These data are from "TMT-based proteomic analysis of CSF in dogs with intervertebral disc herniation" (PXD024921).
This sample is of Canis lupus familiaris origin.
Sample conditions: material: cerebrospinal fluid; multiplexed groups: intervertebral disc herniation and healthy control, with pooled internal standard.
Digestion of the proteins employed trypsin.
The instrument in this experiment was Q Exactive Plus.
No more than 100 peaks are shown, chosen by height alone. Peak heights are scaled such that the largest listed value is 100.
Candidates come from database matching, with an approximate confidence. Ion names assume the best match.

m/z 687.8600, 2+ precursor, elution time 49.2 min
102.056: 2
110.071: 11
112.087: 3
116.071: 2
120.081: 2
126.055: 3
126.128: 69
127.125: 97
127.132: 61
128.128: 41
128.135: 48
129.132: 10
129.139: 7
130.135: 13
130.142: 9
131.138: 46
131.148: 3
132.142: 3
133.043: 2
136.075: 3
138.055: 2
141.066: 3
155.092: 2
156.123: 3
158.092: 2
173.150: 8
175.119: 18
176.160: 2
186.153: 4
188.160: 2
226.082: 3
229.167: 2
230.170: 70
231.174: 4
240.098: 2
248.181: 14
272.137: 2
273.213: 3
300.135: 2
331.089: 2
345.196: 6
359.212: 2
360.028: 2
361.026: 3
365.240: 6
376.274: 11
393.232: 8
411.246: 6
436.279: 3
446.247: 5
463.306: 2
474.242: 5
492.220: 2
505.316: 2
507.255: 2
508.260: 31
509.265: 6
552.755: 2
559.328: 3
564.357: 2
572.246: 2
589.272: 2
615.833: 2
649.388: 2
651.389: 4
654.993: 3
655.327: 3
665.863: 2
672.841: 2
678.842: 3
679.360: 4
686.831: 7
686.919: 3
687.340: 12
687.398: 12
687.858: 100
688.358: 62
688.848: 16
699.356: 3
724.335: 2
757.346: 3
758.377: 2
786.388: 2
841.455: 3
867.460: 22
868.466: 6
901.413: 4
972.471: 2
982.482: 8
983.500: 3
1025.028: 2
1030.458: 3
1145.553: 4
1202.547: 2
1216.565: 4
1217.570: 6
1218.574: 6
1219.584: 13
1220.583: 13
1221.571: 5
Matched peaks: 376.274 y1 +K[TMT6plex] | 463.306 y2 +S | 564.357 y3 +T | 651.389 y4 +S | 867.460 y6 +SE | 982.482 y7 +N[Deamidated] | 393.232 b1 +[TMT6plex]-Y | 508.260 b2 +N[Deamidated] | 724.335 b4 +SE | 365.240 a1 | 687.858 parent^2 | 102.056 Imm-E | 136.075 Imm-Y | 230.170 cleaved tag | 126.128 tag reporter | 127.125 tag reporter | 127.132 tag reporter | 128.128 tag reporter | 128.135 tag reporter | 129.132 tag reporter | 129.139 tag reporter | 130.135 tag reporter | 130.142 tag reporter | 131.138 tag reporter | 131.148 tag reporter | 132.142 tag reporter 13C | 231.174 cleaved tag 13C | 509.265 b2 13C | 688.358 parent^2 13C | 868.466 y6 13C
Assignment: [TMT6plex]-YN[Deamidated]SESTSK[TMT6plex] (confident, 99%)
Modified residues: a TMT 6/10/11-plex tag on the N-terminus, deamidation on N2 and a TMT 6/10/11-plex tag on K8; Calculated monoisotopic mass: 1373.7080 Da; Error: -1.9 ppm; Cleavages seen: 6 of 7; From protein: Histidine-rich glycoprotein (FETUB, A0A8C0NY37)